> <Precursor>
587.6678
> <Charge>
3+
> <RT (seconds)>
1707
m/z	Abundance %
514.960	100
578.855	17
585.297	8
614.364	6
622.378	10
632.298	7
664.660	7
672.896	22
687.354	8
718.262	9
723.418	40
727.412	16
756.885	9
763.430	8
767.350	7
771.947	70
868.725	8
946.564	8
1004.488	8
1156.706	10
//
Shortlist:
1) FAPTTSPLSIEKDVKK [very likely]
Monoisotopic mass: 1759.9720 Da | Precursor mass error: +5.4 ppm | Share of listed intensity explained: 46% | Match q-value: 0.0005 | Precursor neutral mass: 1759.982 Da | Residues whose order the peaks leave open: F1-A2, T5-S6, P7-L8, S9-K16
Matched peaks: 946.564 [y8], 1156.706 [y10], 578.855 [y10^2], 672.896 [y12^2], 723.418 [y13^2], 771.947 [y14^2], 763.430 [y14-NH3^2]

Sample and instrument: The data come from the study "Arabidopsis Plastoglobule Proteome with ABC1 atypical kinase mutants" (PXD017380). Taxon: Arabidopsis thaliana. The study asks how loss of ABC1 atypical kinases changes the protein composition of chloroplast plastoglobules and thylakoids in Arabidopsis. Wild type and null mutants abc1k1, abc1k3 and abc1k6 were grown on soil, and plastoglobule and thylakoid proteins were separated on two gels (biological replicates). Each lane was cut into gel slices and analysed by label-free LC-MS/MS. Experimental condition: strain: Col-0; time: 2.5 weeks growth; medium: soil, 16 hour photoperiod. Digestion protease: trypsin. The peptides were measured on Q Exactive.